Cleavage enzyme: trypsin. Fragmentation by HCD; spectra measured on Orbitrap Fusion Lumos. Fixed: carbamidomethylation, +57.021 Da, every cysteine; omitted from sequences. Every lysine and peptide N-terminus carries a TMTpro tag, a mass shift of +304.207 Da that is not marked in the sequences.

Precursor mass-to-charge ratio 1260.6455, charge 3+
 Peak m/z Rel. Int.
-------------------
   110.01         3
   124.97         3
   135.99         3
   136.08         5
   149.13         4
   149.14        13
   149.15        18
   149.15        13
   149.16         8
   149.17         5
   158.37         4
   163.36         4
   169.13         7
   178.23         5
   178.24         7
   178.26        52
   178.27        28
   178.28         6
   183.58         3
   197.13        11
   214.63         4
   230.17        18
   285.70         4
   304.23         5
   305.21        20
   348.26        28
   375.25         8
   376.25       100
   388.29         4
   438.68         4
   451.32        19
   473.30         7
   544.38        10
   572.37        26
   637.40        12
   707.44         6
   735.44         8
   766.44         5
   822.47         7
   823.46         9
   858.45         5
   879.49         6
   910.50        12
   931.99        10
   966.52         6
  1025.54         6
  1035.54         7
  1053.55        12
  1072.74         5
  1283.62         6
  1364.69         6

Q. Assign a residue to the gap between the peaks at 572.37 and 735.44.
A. The gap equals 163.07 and corresponds to tyrosine (Y), which has a residue mass of 163.06.

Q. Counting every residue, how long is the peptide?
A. 26 residues long.

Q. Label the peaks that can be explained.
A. 451.32 y1 +K, 637.40 y2 +W, 766.44 y3 +E, 823.46 y4 +G, 910.50 y5 +S, 858.45 y9^2, 931.99 y10^2 +F, 376.25 b1 +A, 473.30 b2 +P, 572.37 b3 +V, 735.44 b4 +Y, 822.47 b5 +S, 879.49 b6 +G, 966.52 b7 +S, 1053.55 b8 +S, 1035.54 b8-18, 348.26 a1, 544.38 a3, 707.44 a4, 169.13 PV-28 internal, 197.13 PV internal, 136.08 immonium Y, 305.21 whole tag

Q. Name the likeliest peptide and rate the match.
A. APVYSGSSPVSGYFVDFKEEDSGEWK
ID confidence: almost certain, 99%

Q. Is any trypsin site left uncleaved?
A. The number of missed sites is 1: after K18.

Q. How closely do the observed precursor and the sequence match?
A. Error in ppm: -1.1 (calculated m/z 1260.6469).

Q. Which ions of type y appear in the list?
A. y1, y2, y3, y4, y5, y9 and y10.